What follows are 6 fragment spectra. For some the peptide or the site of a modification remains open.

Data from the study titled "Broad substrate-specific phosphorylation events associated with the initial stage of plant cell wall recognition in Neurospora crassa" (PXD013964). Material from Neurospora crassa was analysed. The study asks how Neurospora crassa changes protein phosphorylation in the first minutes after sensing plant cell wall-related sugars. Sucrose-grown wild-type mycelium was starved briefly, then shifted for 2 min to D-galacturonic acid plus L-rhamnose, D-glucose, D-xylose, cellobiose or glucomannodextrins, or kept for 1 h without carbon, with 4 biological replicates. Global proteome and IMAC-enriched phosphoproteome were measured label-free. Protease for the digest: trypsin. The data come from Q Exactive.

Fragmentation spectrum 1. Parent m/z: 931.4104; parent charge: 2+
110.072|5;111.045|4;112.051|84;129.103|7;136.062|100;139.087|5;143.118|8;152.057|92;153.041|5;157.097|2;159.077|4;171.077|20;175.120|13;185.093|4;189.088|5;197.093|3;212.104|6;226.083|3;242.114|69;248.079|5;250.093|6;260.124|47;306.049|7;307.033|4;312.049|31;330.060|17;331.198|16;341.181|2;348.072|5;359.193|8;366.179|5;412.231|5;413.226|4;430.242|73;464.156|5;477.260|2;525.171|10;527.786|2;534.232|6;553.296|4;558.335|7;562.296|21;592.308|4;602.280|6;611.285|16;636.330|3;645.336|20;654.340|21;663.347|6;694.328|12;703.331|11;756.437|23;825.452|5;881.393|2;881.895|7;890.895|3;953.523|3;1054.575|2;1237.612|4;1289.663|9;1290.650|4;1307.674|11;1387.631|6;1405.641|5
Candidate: TSAVPSS(+79.97)TGAS(+79.97)PTKPSAR
Certainty: 80%
Could also be: TSAVPS(+79.97)STGAS(+79.97)PTKPSAR, probability 15%
Neutral mass: 1860.806 Da
Matched peaks, assuming the first:
110.072|5 n/a;111.045|4 n/a;112.051|84 n/a;129.103|7 n/a;136.062|100 n/a;139.087|5 n/a;143.118|8 n/a;152.057|92 n/a;153.041|5 n/a;157.097|2 n/a;159.077|4 n/a;171.077|20 b_2-H2O;175.120|13 y_1;185.093|4 n/a;189.088|5 b_2;197.093|3 n/a;212.104|6 n/a;226.083|3 n/a;242.114|69 b_3-H2O;248.079|5 n/a;250.093|6 n/a;260.124|47 b_3;306.049|7 n/a;307.033|4 n/a;312.049|31 n/a;330.060|17 n/a;331.198|16 a_4;341.181|2 b_4-H2O;348.072|5 n/a;359.193|8 b_4;366.179|5 n/a;412.231|5 y_4-H2O;413.226|4 n/a;430.242|73 y_4;464.156|5 n/a;477.260|2 y_10-H3PO4 2+;525.171|10 n/a;527.786|2 y_11-H3PO4 2+;534.232|6 n/a;553.296|4 n/a;558.335|7 y_5;562.296|21 n/a;592.308|4 n/a;602.280|6 n/a;611.285|16 y_12-H3PO4 2+;636.330|3 n/a;645.336|20 n/a;654.340|21 n/a;663.347|6 n/a;694.328|12 n/a;703.331|11 y_14-H3PO4 2+;756.437|23 y_7;825.452|5 y_8-H3PO4;881.393|2 n/a;881.895|7 n/a;890.895|3 n/a;953.523|3 y_10-H3PO4;1054.575|2 y_11-H3PO4;1237.612|4 n/a;1289.663|9 n/a;1290.650|4 n/a;1307.674|11 n/a;1387.631|6 n/a;1405.641|5 y_14-H3PO4

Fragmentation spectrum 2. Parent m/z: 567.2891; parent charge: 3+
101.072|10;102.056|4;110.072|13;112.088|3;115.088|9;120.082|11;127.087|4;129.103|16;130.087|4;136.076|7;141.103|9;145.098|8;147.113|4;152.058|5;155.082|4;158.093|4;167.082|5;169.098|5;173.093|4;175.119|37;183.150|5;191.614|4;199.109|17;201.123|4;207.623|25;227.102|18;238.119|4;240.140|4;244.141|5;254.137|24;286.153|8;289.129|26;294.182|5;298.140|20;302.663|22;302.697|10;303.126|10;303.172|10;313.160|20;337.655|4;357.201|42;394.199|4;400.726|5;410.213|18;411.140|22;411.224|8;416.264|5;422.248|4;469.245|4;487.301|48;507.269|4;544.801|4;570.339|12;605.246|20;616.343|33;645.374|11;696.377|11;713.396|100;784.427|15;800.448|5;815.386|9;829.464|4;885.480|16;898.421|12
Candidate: SRS(+79.97)PPPLTAPEALQR
Certainty: 98%
Matched intensity: 73% | Neutral mass: 1698.845 Da | Order not shown by the fragments: S1-R2, P6-L7, L13-Q14
Matched peaks:
101.072|10 Imm-Q;102.056|4 Imm-E;110.072|13 n/a;112.088|3 Imm-R-NH3;115.088|9 n/a;120.082|11 n/a;127.087|4 n/a;129.103|16 n/a;130.087|4 n/a;136.076|7 n/a;141.103|9 internal AP-CO;145.098|8 internal TA-CO;147.113|4 n/a;152.058|5 n/a;155.082|4 internal TA-H2O;158.093|4 y_1-NH3;167.082|5 n/a;169.098|5 internal AP;173.093|4 internal TA;175.119|37 y_1;183.150|5 n/a;191.614|4 n/a;199.109|17 internal PE-CO;201.123|4 n/a;207.623|25 n/a;227.102|18 internal PE;238.119|4 n/a;240.140|4 n/a;244.141|5 b_2;254.137|24 b_5-H3PO4 2+;286.153|8 y_2-NH3;289.129|26 n/a;294.182|5 n/a;298.140|20 internal APE;302.663|22 b_6-H3PO4 2+;302.697|10 n/a;303.126|10 b_5 2+;303.172|10 n/a;313.160|20 b_3-H3PO4;337.655|4 n/a;357.201|42 y_6 2+;394.199|4 n/a;400.726|5 n/a;410.213|18 b_4-H3PO4;411.140|22 b_3;411.224|8 internal PEAL;416.264|5 y_3;422.248|4 n/a;469.245|4 n/a;487.301|48 y_4;507.269|4 b_5-H3PO4;544.801|4 n/a;570.339|12 n/a;605.246|20 b_5;616.343|33 y_5;645.374|11 y_12 2+;696.377|11 y_6-NH3;713.396|100 y_6;784.427|15 y_7;800.448|5 n/a;815.386|9 b_7;829.464|4 n/a;885.480|16 y_8;898.421|12 b_8-H2O

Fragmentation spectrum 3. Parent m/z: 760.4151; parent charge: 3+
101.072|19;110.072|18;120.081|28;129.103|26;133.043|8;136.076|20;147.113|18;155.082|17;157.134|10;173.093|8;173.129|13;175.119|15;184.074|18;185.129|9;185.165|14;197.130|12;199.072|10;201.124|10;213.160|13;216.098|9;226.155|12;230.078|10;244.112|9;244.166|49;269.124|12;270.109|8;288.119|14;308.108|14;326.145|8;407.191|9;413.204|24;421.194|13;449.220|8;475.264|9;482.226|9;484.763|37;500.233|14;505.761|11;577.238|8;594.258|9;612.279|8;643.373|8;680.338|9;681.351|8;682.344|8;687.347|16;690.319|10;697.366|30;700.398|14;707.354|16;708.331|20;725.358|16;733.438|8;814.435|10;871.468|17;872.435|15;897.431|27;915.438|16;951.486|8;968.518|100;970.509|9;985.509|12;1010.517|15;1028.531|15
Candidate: LSQSPSVESIIAVPGNGGTAGLPK
Certainty: 90%
Matched intensity: 50% | Neutral mass: 2278.223 Da | Order not shown by the fragments: L1-S2, Q3-S9, I11-V13, G18-L22
Matched peaks:
101.072|19 Imm-Q;110.072|18 n/a;120.081|28 n/a;129.103|26 y_1-H2O;133.043|8 n/a;136.076|20 n/a;147.113|18 y_1;155.082|17 n/a;157.134|10 n/a;173.093|8 n/a;173.129|13 a_2;175.119|15 n/a;184.074|18 n/a;185.129|9 n/a;185.165|14 n/a;197.130|12 n/a;199.072|10 n/a;201.124|10 b_2;213.160|13 n/a;216.098|9 internal GGT;226.155|12 y_2-H2O;230.078|10 n/a;244.112|9 n/a;244.166|49 y_2;269.124|12 internal PGN;270.109|8 n/a;288.119|14 n/a;308.108|14 n/a;326.145|8 internal PGNG;407.191|9 n/a;413.204|24 internal PSVE;421.194|13 n/a;449.220|8 n/a;475.264|9 n/a;482.226|9 n/a;484.763|37 y_11 2+;500.233|14 internal PSVES;505.761|11 n/a;577.238|8 n/a;594.258|9 n/a;612.279|8 n/a;643.373|8 y_7;680.338|9 n/a;681.351|8 b_7-H2O;682.344|8 b_7-NH3;687.347|16 n/a;690.319|10 n/a;697.366|30 n/a;700.398|14 y_8;707.354|16 n/a;708.331|20 n/a;725.358|16 n/a;733.438|8 n/a;814.435|10 y_9;871.468|17 y_10;872.435|15 n/a;897.431|27 b_9-H2O;915.438|16 b_9;951.486|8 y_11-NH3;968.518|100 y_11;970.509|9 n/a;985.509|12 n/a;1010.517|15 b_10-H2O;1028.531|15 b_10

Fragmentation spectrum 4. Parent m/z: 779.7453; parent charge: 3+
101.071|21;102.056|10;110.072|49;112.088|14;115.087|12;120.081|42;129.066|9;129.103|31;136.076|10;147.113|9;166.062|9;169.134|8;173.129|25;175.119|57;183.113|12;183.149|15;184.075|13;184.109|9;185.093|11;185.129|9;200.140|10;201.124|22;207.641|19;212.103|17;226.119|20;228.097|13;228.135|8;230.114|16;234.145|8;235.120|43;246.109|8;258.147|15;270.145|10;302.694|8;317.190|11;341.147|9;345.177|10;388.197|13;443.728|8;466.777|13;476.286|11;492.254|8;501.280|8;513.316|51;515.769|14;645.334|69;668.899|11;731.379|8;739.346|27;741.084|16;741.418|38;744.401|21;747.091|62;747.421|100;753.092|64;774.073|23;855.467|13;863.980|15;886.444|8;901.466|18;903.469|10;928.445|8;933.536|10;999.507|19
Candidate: QTQFEIRPPPIPPRS(+79.97)PVAAR
Certainty: 90%
Matched intensity: 40% | Neutral mass: 2336.214 Da | Order not shown by the fragments: Q1-T2, Q3-R7, P8-I11, P12-S15, P16-V17
Matched peaks:
101.071|21 a_1;102.056|10 Imm-E;110.072|49 n/a;112.088|14 Imm-R-NH3;115.087|12 n/a;120.081|42 Imm-F;129.066|9 n/a;129.103|31 n/a;136.076|10 n/a;147.113|9 n/a;166.062|9 n/a;169.134|8 n/a;173.129|25 n/a;175.119|57 y_1;183.113|12 n/a;183.149|15 n/a;184.075|13 n/a;184.109|9 n/a;185.093|11 n/a;185.129|9 n/a;200.140|10 n/a;201.124|22 n/a;207.641|19 n/a;212.103|17 b_2-H2O;226.119|20 n/a;228.097|13 n/a;228.135|8 n/a;230.114|16 b_2;234.145|8 n/a;235.120|43 n/a;246.109|8 n/a;258.147|15 n/a;270.145|10 n/a;302.694|8 n/a;317.190|11 y_3;341.147|9 b_3-NH3;345.177|10 n/a;388.197|13 n/a;443.728|8 b_7-NH3 2+;466.777|13 y_9-H3PO4 2+;476.286|11 n/a;492.254|8 b_8-NH3 2+;501.280|8 n/a;513.316|51 y_5;515.769|14 y_9 2+;645.334|69 n/a;668.899|11 y_13-H3PO4 2+;731.379|8 n/a;739.346|27 n/a;741.084|16 n/a;741.418|38 n/a;744.401|21 n/a;747.091|62 p-H3PO4 3+;747.421|100 p-H3PO4 3+ M+1;753.092|64 n/a;774.073|23 p-NH3 3+;855.467|13 n/a;863.980|15 b_15-H3PO4 2+;886.444|8 b_7-NH3;901.466|18 n/a;903.469|10 b_7;928.445|8 n/a;933.536|10 n/a;999.507|19 n/a

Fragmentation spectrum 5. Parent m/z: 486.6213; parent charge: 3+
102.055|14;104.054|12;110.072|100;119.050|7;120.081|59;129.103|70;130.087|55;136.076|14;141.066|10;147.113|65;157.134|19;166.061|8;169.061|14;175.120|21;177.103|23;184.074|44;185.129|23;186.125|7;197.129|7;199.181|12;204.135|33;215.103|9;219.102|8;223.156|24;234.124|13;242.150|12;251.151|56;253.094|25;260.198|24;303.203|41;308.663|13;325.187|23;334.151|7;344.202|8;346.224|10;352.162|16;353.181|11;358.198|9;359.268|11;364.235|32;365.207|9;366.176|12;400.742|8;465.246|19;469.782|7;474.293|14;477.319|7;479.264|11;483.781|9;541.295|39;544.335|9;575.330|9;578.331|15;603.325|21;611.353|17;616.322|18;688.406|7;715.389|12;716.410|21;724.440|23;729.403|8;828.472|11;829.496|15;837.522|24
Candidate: EGALLHLLHDVIK
Certainty: 99%
Matched intensity: 51% | Neutral mass: 1456.842 Da | Order not shown by the fragments: E1-L4, L5-H6
Matched peaks:
102.055|14 a_1;104.054|12 n/a;110.072|100 Imm-H;119.050|7 n/a;120.081|59 n/a;129.103|70 y_1-H2O;130.087|55 y_1-NH3;136.076|14 n/a;141.066|10 n/a;147.113|65 y_1;157.134|19 n/a;166.061|8 n/a;169.061|14 b_2-H2O;175.120|21 n/a;177.103|23 n/a;184.074|44 n/a;185.129|23 n/a;186.125|7 n/a;197.129|7 n/a;199.181|12 n/a;204.135|33 n/a;215.103|9 n/a;219.102|8 n/a;223.156|24 n/a;234.124|13 n/a;242.150|12 internal GAL;251.151|56 n/a;253.094|25 n/a;260.198|24 y_2;303.203|41 n/a;308.663|13 n/a;325.187|23 n/a;334.151|7 n/a;344.202|8 n/a;346.224|10 n/a;352.162|16 internal HDV;353.181|11 b_4-H2O;358.198|9 n/a;359.268|11 y_3;364.235|32 internal LLH;365.207|9 n/a;366.176|12 internal LHD;400.742|8 n/a;465.246|19 internal LHDV;469.782|7 n/a;474.293|14 y_4;477.319|7 internal LLHL;479.264|11 internal LLHD;483.781|9 b_9-H2O 2+;541.295|39 b_10-H2O 2+;544.335|9 y_9 2+;575.330|9 n/a;578.331|15 n/a;603.325|21 b_6-H2O;611.353|17 y_5;616.322|18 n/a;688.406|7 n/a;715.389|12 n/a;716.410|21 b_7-H2O;724.440|23 y_6;729.403|8 n/a;828.472|11 n/a;829.496|15 b_8-H2O;837.522|24 y_7

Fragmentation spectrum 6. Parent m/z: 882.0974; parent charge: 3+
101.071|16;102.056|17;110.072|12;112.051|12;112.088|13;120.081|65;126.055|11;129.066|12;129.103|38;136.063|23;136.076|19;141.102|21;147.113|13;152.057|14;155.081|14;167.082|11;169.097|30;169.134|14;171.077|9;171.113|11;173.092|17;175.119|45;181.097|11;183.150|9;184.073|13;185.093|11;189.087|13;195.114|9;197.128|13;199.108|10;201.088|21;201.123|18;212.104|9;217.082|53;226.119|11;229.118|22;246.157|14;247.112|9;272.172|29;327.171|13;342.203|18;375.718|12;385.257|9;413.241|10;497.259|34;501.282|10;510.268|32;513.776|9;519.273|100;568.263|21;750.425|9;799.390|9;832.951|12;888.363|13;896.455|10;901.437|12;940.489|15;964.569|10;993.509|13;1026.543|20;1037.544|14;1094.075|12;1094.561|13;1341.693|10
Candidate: TDVPTGRPIQFEPAPPSS(+79.97)NTSLPR
Certainty: 25%
Could also be: TDVPTGRPIQFEPAPPSSNTS(+79.97)LPR, probability 25%; TDVPTGRPIQFEPAPPS(+79.97)SNTSLPR, probability 25%; TDVPTGRPIQFEPAPPSSNT(+79.97)SLPR, probability 15%
Neutral mass: 2643.270 Da
Matched peaks, assuming the first:
101.071|16 Imm-Q;102.056|17 Imm-E;110.072|12 n/a;112.051|12 n/a;112.088|13 Imm-R-NH3;120.081|65 Imm-F;126.055|11 n/a;129.066|12 n/a;129.103|38 n/a;136.063|23 n/a;136.076|19 n/a;141.102|21 n/a;147.113|13 n/a;152.057|14 n/a;155.081|14 n/a;167.082|11 n/a;169.097|30 n/a;169.134|14 n/a;171.077|9 n/a;171.113|11 n/a;173.092|17 n/a;175.119|45 y_1;181.097|11 n/a;183.150|9 n/a;184.073|13 n/a;185.093|11 n/a;189.087|13 a_2;195.114|9 n/a;197.128|13 n/a;199.108|10 n/a;201.088|21 n/a;201.123|18 n/a;212.104|9 n/a;217.082|53 b_2;226.119|11 n/a;229.118|22 n/a;246.157|14 n/a;247.112|9 n/a;272.172|29 y_2;327.171|13 n/a;342.203|18 n/a;375.718|12 n/a;385.257|9 y_3;413.241|10 n/a;497.259|34 n/a;501.282|10 n/a;510.268|32 n/a;513.776|9 n/a;519.273|100 y_10-H3PO4 2+;568.263|21 y_10 2+;750.425|9 n/a;799.390|9 n/a;832.951|12 n/a;888.363|13 n/a;896.455|10 n/a;901.437|12 n/a;940.489|15 y_9-H3PO4;964.569|10 n/a;993.509|13 n/a;1026.543|20 n/a;1037.544|14 y_10-H3PO4;1094.075|12 n/a;1094.561|13 n/a;1341.693|10 b_12